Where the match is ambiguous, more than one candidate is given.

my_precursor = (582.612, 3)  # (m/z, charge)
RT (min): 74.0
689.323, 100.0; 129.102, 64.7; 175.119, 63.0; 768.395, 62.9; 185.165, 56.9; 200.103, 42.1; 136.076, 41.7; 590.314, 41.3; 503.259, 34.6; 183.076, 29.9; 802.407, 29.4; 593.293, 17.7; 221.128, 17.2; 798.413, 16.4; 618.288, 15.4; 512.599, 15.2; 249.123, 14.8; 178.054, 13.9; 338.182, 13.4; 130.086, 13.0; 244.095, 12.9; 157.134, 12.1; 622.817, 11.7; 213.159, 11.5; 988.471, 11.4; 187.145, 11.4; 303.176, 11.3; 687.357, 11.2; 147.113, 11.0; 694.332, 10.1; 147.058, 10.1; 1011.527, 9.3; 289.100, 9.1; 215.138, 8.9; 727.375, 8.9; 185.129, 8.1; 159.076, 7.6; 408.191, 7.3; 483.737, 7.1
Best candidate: QC[+57.0215]KNVQDAIADAEQR
Estimated probability: 0.99
Mods: carbamidomethylation on C2; Chemical formula: C69H116N24O27S; Theoretical neutral mass: 1744.8162 Da; Explained intensity: 31%; Backbone bonds with an ion: 8 of 14; Species: Homo sapiens; Observed mass: 1744.814 Da; Residues the ladder does not order: Q1-C2, K3-Q6, D7-A8, A12-E13
Marked peaks:
y1 +R	175.119
y2 +Q	303.176
y4 +AE	503.259
y5 +D	618.288
y6 +A	689.323
y7 +I	802.407
y9 +DA	988.471
b2 +QC[+57.0215]	289.100

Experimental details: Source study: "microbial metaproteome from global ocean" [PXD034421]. The biological material was derived from Escherichia coli. The sample: material: seawater plankton. Digestion: trypsin. Acquired on Q Exactive.